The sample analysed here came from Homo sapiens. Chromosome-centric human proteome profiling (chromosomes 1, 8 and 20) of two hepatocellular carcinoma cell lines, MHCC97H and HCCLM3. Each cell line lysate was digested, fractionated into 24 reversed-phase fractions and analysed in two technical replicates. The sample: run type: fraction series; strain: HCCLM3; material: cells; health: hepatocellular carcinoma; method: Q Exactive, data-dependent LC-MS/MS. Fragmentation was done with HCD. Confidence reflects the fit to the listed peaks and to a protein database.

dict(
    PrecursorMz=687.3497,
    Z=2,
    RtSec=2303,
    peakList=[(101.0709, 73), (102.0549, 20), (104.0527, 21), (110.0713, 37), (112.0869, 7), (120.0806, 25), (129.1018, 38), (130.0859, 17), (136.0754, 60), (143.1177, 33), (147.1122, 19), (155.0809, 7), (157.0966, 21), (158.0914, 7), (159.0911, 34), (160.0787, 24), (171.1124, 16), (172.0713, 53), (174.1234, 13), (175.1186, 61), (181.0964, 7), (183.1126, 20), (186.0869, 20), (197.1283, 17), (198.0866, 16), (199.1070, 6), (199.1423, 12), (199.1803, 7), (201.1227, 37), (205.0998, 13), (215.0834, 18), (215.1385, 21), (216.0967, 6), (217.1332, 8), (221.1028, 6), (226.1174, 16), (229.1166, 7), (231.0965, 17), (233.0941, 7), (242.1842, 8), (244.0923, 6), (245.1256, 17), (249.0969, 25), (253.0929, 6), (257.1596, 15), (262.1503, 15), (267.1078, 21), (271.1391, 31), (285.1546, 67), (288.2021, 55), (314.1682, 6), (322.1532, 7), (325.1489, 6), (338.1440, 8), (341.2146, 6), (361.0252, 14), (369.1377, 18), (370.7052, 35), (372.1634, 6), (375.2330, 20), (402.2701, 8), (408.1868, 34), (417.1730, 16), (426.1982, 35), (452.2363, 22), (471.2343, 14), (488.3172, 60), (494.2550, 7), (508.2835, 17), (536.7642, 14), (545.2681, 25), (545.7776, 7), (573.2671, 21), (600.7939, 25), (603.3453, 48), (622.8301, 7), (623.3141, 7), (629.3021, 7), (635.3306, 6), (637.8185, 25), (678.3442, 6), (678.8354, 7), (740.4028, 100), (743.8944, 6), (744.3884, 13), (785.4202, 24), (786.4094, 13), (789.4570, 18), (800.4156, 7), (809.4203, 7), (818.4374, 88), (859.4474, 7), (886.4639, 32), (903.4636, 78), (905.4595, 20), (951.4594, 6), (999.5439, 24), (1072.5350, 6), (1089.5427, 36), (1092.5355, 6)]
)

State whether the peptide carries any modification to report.
No modifications to list.

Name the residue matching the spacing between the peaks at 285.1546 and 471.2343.
The match is tryptophan (W): gap 186.0797, residue mass 186.0793.

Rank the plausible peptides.
VGQWYHDILSR
Conf.: 99%

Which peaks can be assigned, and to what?
immonium Q 101.0709, immonium H 110.0713, immonium R-NH3 112.0869, a2 129.1018, immonium Y 136.0754, b2 157.0966, y1-NH3 158.0914, immonium W 159.0911, y1 175.1186, int(LS-H2O) 183.1126, int(GQ) 186.0869, int(LS) 201.1227, int(DI) 229.1166, y2-NH3 245.1256, int(HD) 253.0929, a3 257.1596, y2 262.1503, b3 285.1546, y6²⁺ 370.7052, int(GQW) 372.1634, y3 375.2330, y7²⁺ 452.2363, b4 471.2343, y4 488.3172, y8-NH3²⁺ 536.7642, y9-NH3²⁺ 600.7939, y5 603.3453, y10-NH3²⁺ 629.3021, y10²⁺ 637.8185, parent-H2O²⁺ 678.3442, parent-NH3²⁺ 678.8354, y6 740.4028, y7 903.4636, y8 1089.5427

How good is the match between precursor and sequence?
The error is -2.9 ppm, given a calculated m/z of 687.3517.

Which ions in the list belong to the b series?
b2, b3 and b4.

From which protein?
Pseudouridylate synthase PUS7L (PUS7L, Q9H0K6), residues 610 to 620.

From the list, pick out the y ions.
y1, y2, y3, y4, y5, y6, y7, y8 and y10.